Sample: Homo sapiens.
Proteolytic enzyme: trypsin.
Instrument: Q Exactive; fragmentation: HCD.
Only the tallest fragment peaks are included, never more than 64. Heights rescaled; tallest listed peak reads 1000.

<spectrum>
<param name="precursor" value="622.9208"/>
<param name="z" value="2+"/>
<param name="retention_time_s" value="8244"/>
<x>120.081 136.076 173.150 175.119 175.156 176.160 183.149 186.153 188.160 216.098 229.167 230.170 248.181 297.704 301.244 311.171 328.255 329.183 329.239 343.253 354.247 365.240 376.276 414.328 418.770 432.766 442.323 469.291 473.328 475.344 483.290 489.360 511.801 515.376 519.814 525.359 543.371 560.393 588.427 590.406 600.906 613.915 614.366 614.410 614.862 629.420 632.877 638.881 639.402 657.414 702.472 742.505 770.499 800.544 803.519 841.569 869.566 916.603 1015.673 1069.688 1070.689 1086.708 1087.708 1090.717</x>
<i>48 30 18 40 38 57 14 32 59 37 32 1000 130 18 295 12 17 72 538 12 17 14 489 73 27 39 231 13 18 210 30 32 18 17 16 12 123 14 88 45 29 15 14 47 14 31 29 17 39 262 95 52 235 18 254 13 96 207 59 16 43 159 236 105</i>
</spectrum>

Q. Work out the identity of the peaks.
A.
  376.28 y(1) +K(tmt)
  475.34 y(2) +V
  588.43 y(3) +L
  702.47 y(4) +N
  803.52 y(5) +T
  916.60 y(6) +I
  329.24 b(1) +(tmt)-V
  442.32 b(2) +I
  543.37 b(3) +T
  657.41 b(4) +N
  770.50 b(5) +L
  869.57 b(6) +V
  525.36 b(3)-H2O
  639.40 b(4)-H2O
  301.24 a(1)
  414.33 a(2)
  515.38 a(3)
  629.42 a(4)
  742.51 a(5)
  841.57 a(6)
  613.92 prec-H2O²⁺
  614.41 prec-NH3²⁺
  216.10 TN internal
  311.17 ITN-H2O internal
  329.18 ITN internal
  230.17 cleaved tag

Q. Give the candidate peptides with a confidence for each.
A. (tmt)-VITNLVK(tmt)
Confidence in the match: 0.99